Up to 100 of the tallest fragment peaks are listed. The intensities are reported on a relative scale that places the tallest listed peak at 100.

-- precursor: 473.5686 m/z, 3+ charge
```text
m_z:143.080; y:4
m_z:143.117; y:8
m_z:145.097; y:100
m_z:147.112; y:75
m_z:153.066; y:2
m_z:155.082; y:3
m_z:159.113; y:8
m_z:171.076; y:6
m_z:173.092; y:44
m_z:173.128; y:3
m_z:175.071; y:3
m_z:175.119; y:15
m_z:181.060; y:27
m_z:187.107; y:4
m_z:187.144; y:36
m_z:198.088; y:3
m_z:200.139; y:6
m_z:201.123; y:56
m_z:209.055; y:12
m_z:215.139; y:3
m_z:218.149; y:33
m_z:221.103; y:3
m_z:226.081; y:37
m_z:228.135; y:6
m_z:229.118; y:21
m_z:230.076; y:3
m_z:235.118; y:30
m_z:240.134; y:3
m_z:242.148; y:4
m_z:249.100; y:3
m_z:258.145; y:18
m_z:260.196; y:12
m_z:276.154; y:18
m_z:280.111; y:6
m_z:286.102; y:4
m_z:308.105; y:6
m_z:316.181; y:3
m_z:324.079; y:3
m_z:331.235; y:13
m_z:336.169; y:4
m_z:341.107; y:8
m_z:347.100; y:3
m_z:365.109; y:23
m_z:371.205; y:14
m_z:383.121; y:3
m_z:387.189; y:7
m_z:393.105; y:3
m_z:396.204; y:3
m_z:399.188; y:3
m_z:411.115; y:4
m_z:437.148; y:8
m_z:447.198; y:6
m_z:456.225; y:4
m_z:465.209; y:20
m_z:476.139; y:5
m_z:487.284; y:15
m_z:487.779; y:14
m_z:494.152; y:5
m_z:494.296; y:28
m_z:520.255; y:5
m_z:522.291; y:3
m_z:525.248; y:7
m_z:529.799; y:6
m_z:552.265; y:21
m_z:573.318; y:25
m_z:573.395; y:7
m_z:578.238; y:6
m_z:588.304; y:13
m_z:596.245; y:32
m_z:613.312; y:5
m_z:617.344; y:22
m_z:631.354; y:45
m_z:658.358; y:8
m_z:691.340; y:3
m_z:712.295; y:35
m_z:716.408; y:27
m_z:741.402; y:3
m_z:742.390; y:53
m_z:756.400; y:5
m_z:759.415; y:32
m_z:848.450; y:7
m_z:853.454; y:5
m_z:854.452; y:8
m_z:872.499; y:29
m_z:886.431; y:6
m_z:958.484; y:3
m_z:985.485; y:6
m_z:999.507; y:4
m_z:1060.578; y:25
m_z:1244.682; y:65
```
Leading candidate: ENDSTLQHYLAK
ID confidence: confident, 99%
Precursor error: +0.1 ppm
Share of listed intensity explained: 34%
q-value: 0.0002
Species: Caenorhabditis elegans
Fragment assignments: 147.112 is y1, 201.123 is y2-NH3, 742.390 is y6-NH3, 631.354 is y5, 226.081 is b2-H2O, 218.149 is y2, 759.415 is y6, 872.499 is y7, 494.296 is y4, 1060.578 is y9, 331.235 is y3, 588.304 is y10^2+, 341.107 is b3-H2O, 200.139 is y2-H2O, 316.181 is y5^2+

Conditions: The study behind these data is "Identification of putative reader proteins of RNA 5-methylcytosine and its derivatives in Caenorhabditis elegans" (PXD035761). Taxonomy: Caenorhabditis elegans. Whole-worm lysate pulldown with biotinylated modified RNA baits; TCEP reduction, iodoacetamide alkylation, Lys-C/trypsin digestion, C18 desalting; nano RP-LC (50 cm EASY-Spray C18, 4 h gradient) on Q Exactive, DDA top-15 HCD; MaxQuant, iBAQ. Experimental condition: material: whole worm lysate, RNA bait pulldown; time: gravid adult; medium: NGM plates with E. coli HB101. Proteins were subjected to digestion with trypsin. The instrument used was Q Exactive. The software merged each recognised isotope cluster into one peak at charge 1.